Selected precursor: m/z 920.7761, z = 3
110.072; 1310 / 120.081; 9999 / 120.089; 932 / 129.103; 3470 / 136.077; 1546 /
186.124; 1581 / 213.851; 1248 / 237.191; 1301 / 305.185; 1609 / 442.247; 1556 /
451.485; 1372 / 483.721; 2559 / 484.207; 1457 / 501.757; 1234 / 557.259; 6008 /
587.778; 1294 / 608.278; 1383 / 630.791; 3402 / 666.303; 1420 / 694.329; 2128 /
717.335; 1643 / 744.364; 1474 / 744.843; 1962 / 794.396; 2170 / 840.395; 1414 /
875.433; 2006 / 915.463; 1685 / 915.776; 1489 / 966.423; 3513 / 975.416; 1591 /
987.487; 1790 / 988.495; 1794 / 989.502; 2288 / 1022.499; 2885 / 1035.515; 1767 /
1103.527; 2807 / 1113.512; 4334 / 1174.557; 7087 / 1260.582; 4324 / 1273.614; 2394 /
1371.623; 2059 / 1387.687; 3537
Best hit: TGDPHSATAQFFINVADNGFLDHTGK
Match probability: 0.90
Formula: C122H178N34O40 | Precursor mass error: +4.5 ppm | Intensity explained: 64% | Bond coverage: 11 of 25 | Observed mass: 2759.306 Da
Explained peaks: {"imm(H)": 110.072, "imm(F)": 120.081, "y1-H2O": 129.103, "y2-H2O": 186.124, "y3": 305.185, "y4": 442.247, "b10++": 483.721, "y5": 557.259, "y11++": 587.778, "b12++": 630.791, "y13++": 694.329, "b14++": 744.364, "b10": 966.423, "y9": 988.495, "y10": 1103.527, "b11": 1113.512, "y11": 1174.557, "b12": 1260.582, "y12": 1273.614, "y13": 1387.687}

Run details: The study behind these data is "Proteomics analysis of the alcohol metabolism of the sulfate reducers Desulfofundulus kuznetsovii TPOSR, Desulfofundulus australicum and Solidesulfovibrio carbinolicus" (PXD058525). Sample conditions: material: cells; genotype: wild type; treatment: electron donor: methanol; dose: 20 mM; medium: sulfate basal medium with cobalt and vitamin B12; time: mid-exponential phase. Protease used: trypsin. Spectra were acquired by HCD fragmentation; the instrument was Orbitrap Exploris 480.